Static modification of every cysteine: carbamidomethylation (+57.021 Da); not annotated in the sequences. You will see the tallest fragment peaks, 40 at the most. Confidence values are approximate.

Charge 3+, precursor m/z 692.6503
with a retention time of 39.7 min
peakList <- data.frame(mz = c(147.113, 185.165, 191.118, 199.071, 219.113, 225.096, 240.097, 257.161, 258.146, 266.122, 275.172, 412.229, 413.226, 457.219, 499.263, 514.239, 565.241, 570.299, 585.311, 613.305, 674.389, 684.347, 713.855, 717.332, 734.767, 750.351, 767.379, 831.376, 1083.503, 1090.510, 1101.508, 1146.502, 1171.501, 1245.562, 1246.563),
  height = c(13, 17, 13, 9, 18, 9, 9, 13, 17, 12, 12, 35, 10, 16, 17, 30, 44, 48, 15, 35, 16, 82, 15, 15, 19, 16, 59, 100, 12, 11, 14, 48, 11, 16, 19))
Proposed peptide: AFTHGVAM[+15.9949]SGGGGVNM[+15.9949]ASHQK
Posterior probability: 0.99
Molecular formula: C85H134N28O29S2
Calculated monoisotopic mass: 2074.9313 Da
Mass error: -1.1 ppm
Bond coverage: 15 of 20
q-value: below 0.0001
Source protein: Gamma-adducin (Add3, Q9QYB5)
Species: Mus musculus
Labelled peaks:
mz,ion
147.113,y1
191.118,a2
219.113,b2
225.096,internal SH
257.161,y2-H2O
258.146,y2-NH3
266.122,internal HQ
275.172,y2
412.229,y3
457.219,b4
499.263,y4
514.239,b5
570.299,y5
585.311,a6
613.305,b6
684.347,b7
717.332,y6
767.379,y7-CH4SO
831.376,b8
1083.503,y11-H2O
1101.508,y11
1146.502,b13
1245.562,b14
1246.563,b14 M+1

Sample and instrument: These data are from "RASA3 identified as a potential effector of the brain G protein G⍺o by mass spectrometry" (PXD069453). Sample from Mus musculus. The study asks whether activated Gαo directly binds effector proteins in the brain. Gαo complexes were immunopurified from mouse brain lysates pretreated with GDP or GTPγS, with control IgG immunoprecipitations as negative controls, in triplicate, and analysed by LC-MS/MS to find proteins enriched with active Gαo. Sample details: material: whole brain lysate immunoprecipitate; treatment: control IgG IP; extract: gel plug in-gel tryptic digest. Digestion: trypsin. The experiment used Q Exactive Plus as its mass spectrometer.